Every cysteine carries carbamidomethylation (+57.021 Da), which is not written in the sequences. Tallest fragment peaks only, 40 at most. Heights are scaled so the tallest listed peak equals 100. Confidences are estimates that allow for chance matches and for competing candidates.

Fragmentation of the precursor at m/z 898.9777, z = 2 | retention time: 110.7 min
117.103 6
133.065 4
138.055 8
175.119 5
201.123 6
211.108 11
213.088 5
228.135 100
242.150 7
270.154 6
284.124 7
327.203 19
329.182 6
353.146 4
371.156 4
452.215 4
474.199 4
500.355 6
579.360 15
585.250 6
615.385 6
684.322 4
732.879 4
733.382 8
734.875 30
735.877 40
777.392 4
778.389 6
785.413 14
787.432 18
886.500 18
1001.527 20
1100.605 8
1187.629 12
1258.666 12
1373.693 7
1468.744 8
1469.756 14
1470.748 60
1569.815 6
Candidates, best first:
- VQVPN[+0.9840]ASVDVGDDVLLR, 0.99
Calculated mass: 1795.9316 Da
Precursor error: +5.1 ppm
Explained intensity: 72%
Protein match: High affinity nerve growth factor receptor (NTRK1, P04629)
Protein's organism: Homo sapiens
Identified fragments:
117.103 6 ?
133.065 4 ?
138.055 8 ?
175.119 5 y1
201.123 6 ?
211.108 11 b2-NH3
213.088 5 int PN[+0.9840]
228.135 100 b2
242.150 7 ?
270.154 6 ?
284.124 7 int PN[+0.9840]A
327.203 19 b3
329.182 6 ?
353.146 4 ?
371.156 4 int PN[+0.9840]AS
452.215 4 ?
474.199 4 ?
500.355 6 y4
579.360 15 ?
585.250 6 int PN[+0.9840]ASVD
615.385 6 y5
684.322 4 ?
732.879 4 ?
733.382 8 ?
734.875 30 ?
735.877 40 y14(2+)
777.392 4 ?
778.389 6 ?
785.413 14 y15(2+)
787.432 18 y7
886.500 18 y8
1001.527 20 y9
1100.605 8 y10
1187.629 12 y11
1258.666 12 y12
1373.693 7 y13
1468.744 8 ?
1469.756 14 ?
1470.748 60 y14
1569.815 6 y15

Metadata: The biological source of the sample is Homo sapiens. The sample: strain: SH-SY5Y; material: cells; genotype: tetracycline-inducible TrkA expression, induced; treatment: NGF, unstimulated control (SILAC mix); method: Q Exactive, triple SILAC labelling; extract: TrkA interactome pull-down; silac time points: 0, 5, 10 min. Peptides were produced with trypsin as the protease. Ion dissociation was performed by HCD.